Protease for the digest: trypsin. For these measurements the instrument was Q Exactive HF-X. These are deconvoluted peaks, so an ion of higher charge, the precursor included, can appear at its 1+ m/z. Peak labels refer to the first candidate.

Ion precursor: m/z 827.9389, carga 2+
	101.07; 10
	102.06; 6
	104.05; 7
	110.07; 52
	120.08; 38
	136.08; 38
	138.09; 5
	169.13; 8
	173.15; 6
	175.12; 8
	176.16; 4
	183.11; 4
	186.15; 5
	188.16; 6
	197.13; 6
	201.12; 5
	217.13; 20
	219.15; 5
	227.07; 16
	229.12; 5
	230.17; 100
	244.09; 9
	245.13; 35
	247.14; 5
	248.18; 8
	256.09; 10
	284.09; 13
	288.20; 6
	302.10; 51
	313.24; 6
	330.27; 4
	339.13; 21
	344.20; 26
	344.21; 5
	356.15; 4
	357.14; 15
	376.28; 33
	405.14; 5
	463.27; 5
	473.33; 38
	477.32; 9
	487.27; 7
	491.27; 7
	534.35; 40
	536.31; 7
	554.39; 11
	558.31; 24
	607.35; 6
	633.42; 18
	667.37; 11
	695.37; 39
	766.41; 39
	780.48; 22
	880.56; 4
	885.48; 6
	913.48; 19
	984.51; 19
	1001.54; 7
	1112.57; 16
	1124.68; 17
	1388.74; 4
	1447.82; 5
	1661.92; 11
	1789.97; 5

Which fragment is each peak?
- y1, 376.28
- y2, 477.32
- y3, 534.35
- y4, 633.42
- y5, 780.48
- b3, 302.10
- b2-H2O, 227.07
- b3-H2O, 284.09
- a1, 102.06
- int VPF, 344.20
- int PFVF, 491.27
- immonium M, 104.05
- immonium F, 120.08
- intact tag, 230.17

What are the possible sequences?
1) EDGMVPFVFVGTK[+229.1629] | 0.99

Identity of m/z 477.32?
At m/z 477.32: y2, corresponding to the last 2 residues (TK), charge 1+.

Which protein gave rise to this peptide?
RNA-binding protein FXR1 (FXR1, P51114), residues 329 to 341.

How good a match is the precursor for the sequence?
m/z calculated: 827.9392. Resulting error: -0.4 ppm.

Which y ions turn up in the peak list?
y1, y2, y3, y4 and y5.